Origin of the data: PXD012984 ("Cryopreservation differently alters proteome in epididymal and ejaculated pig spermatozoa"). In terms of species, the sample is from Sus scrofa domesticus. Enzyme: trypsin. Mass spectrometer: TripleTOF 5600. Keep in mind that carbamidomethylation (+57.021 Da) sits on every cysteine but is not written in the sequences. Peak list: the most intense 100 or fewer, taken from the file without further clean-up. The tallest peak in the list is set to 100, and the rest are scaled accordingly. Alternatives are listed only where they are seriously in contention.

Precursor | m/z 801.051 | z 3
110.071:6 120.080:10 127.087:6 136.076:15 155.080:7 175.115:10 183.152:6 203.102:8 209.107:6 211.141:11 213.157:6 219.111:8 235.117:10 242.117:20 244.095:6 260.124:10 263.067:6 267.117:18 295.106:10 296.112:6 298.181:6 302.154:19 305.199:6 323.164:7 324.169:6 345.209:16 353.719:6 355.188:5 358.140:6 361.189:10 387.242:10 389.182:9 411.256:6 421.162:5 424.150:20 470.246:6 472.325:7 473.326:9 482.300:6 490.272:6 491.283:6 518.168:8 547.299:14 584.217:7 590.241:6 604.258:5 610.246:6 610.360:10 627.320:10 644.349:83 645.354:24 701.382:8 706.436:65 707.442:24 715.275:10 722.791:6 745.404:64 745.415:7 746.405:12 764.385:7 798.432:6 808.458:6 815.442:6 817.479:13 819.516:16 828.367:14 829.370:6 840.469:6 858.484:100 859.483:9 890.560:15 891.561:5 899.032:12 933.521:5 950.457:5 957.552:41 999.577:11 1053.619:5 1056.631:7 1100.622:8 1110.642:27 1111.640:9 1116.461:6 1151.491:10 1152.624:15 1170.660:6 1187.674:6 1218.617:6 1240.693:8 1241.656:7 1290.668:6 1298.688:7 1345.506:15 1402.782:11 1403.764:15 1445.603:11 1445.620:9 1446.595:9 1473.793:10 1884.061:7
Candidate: YMEYQLCNENVVLTPGPAFR (near certain, 99%)
Mods: only the fixed ones; Elemental formula: C107H161N27O32S2; Intensity explained: 41%; Cleavages seen: 12 of 19; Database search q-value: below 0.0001; Precursor neutral mass: 2400.131 Da
Matched peaks: y8 858.484, y6 644.349, y7 745.404, y9 957.552, y6 M+1 645.354, b3 424.150, a2 267.117, imm(Y) 136.076, b10 1345.506, b6 828.367, y5 547.299, y7 M+1 746.405, y6-NH3 627.320, b5 715.275, imm(F) 120.080, b2 295.106, y8 M+1 859.483, int. CNEN 518.168, y10 1056.631, y8-H2O 840.469, y11 1170.660, b6 M+1 829.370, y4 490.272